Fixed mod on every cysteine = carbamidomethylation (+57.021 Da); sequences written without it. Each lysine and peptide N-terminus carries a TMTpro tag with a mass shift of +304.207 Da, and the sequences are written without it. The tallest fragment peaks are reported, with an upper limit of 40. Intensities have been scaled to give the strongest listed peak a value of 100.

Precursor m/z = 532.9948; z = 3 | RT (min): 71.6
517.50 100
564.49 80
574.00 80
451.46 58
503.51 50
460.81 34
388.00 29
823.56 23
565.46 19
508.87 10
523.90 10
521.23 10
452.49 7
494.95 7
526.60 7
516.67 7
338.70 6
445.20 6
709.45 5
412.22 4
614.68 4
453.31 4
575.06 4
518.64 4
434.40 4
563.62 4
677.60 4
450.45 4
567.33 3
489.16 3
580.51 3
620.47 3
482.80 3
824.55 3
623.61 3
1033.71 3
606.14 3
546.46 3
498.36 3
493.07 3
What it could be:
  QFENPIIK - 99%
PTMs: only the fixed ones; Calculated monoisotopic mass: 1595.9532 Da; Bond coverage: 6 of 7; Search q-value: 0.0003
Assignments:
y4++ 388.00
y1-NH3 434.40
y1 451.46
y1 isotope 452.49
b5++ 460.81
b6++ 517.50
y2-H2O 546.46
y2 564.49
y2 isotope 565.46
b7++ 574.00
b2 580.51
y3 677.60
b3 709.45
b4 823.56
b4 isotope 824.55
b6 1033.71

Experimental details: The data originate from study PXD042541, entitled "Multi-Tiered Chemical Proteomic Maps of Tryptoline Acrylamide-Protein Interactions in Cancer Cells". Sample from Homo sapiens. Sample conditions: strain: Ramos; material: cells. The protein sample was treated with trypsin for digestion. Acquired with CID fragmentation. Low-resolution MS/MS; allow 0.5 m/z on fragment masses.